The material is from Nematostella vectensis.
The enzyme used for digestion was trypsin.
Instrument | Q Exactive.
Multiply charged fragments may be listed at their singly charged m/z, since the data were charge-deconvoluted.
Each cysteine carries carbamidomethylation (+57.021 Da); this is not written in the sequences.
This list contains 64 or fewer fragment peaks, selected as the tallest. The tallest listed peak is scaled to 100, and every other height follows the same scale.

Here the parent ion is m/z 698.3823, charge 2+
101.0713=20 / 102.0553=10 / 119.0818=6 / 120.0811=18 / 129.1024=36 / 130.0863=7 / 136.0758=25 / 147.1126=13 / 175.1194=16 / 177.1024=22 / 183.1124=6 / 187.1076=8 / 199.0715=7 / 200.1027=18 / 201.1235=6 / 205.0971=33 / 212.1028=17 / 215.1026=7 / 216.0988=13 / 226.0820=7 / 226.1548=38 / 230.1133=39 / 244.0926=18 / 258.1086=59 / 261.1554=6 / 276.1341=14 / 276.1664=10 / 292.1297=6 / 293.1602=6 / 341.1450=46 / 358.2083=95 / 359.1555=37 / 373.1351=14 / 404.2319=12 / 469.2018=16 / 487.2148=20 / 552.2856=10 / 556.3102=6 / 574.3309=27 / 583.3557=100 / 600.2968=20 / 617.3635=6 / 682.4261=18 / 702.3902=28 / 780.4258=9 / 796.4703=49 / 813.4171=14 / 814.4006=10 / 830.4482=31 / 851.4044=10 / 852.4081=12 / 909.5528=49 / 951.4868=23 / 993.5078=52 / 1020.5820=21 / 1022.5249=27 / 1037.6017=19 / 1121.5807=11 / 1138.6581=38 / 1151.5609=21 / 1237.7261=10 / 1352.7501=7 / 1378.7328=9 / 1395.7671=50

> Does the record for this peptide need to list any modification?
Yes - carbamylation on the N-terminus.

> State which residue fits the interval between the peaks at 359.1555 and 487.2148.
For a gap of 128.0593, the match is glutamine (Q), with residue mass 128.0586.

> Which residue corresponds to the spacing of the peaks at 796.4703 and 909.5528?
The gap equals 113.0825 and corresponds to leucine or isoleucine (L/I), which has a residue mass of 113.0841.

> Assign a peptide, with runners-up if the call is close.
[Carbamyl]-DVTQLNVPKPNK
Assignment confidence: 90%
Could also be: -

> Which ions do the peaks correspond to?
m/z 147.1126: y1
m/z 261.1554: y2
m/z 358.2083: y3
m/z 583.3557: y5
m/z 682.4261: y6
m/z 796.4703: y7
m/z 909.5528: y8
m/z 1037.6017: y9
m/z 1138.6581: y10
m/z 1237.7261: y11
m/z 258.1086: b2
m/z 359.1555: b3
m/z 487.2148: b4
m/z 600.2968: b5
m/z 813.4171: b7
m/z 129.1024: y1-18
m/z 130.0863: y1-17
m/z 1020.5820: y9-17
m/z 341.1450: b3-18
m/z 469.2018: b4-18
m/z 230.1133: a2
m/z 1395.7671: parent
m/z 183.1124: internal-VT-18
m/z 201.1235: internal-VT
m/z 212.1028: internal-PN
m/z 226.1548: internal-PK
m/z 101.0713: Imm-Q

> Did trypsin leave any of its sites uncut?
The peptide contains none.